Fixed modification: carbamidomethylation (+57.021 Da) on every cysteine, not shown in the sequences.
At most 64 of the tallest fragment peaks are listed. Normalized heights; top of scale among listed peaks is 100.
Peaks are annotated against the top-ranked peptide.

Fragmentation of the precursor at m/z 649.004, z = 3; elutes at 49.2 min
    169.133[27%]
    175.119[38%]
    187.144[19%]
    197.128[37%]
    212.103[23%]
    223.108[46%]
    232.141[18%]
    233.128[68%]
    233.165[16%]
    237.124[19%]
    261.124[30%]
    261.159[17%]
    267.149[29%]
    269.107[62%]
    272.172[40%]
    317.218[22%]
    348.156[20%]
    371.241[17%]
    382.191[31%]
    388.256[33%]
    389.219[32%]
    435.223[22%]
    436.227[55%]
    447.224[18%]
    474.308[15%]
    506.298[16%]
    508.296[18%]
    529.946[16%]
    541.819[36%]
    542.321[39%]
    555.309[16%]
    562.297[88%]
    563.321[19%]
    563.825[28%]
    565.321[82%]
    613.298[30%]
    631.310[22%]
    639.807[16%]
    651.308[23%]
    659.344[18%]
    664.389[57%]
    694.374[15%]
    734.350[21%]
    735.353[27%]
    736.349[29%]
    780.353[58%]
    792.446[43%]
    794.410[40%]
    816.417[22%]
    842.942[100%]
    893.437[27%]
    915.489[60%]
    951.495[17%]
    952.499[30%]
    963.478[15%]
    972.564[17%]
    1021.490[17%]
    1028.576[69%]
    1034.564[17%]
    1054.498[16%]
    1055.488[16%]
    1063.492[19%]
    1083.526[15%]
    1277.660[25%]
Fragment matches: y1 = 175.12, a2 = 233.13, b2 = 261.12, y2 = 272.17, y3 = 371.24, y4 = 508.30, y14+++ = 529.95, y15+++ = 562.30, y5 = 565.32, b6-NH3 = 651.31, y6 = 664.39, y7 = 792.45, y14++ = 794.41, y15++ = 842.94, y9 = 1034.56, y11 = 1277.66
Plausible peptides: {"PYPPNVNEEIQVGHVPR": "99%"}
Chemical formula: C87H133N25O26 | Matched intensity: 35% | Source protein: Fibronectin (FN1, A0A6J2CJR6) | Organism: Zalophus californianus | Observed mass: 1943.990 Da | Residues the ladder does not order: P1-Y2, P4-V6, N7-E8, E9-I10

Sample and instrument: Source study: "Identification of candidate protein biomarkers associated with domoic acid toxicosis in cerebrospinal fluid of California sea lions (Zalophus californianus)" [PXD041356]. The sample analysed here came from Zalophus californianus. Digestion protease: trypsin. The peptides were measured on Orbitrap Fusion Lumos.